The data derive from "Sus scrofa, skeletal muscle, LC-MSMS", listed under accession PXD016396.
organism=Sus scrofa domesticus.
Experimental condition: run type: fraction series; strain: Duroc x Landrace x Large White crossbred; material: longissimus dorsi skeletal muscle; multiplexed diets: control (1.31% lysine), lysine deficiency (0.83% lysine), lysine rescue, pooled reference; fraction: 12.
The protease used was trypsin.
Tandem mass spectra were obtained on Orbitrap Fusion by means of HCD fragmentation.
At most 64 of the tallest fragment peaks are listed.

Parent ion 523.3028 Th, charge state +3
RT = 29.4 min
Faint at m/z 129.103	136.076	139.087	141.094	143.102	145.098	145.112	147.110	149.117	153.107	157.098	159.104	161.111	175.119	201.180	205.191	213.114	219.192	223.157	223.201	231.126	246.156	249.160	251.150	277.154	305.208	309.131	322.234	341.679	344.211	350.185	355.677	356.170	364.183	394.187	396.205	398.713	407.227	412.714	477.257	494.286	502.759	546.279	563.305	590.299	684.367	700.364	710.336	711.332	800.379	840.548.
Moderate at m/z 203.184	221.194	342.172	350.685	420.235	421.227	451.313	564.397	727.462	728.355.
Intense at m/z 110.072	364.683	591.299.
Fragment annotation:
451.313 y1
564.397 y2
727.462 y3
840.548 y4
420.235 b1
477.257 b2
591.299 b3
728.355 b4
364.683 b4^2+
421.227 b5^2+
502.759 b6^2+
710.336 b4-H2O
711.332 b4-NH3
355.677 b4-H2O^2+
356.170 b4-NH3^2+
412.714 b5-NH3^2+
563.305 a3
700.364 a4
249.160 int LY-CO
251.150 int HL
277.154 int LY
309.131 int GNH
110.072 imm(H)
136.076 imm(Y)
305.208 intact tag
Sequences that fit:
#1 (itraq8)-DGNHLYLK(itraq8) (confidence 99%)
PTMs: an iTRAQ 8-plex tag on the N-terminus and an iTRAQ 8-plex tag on K8; Calculated mass: 1566.8980 Da; Precursor mass error: -7.2 ppm; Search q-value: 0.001; Neutral mass: 1566.887 Da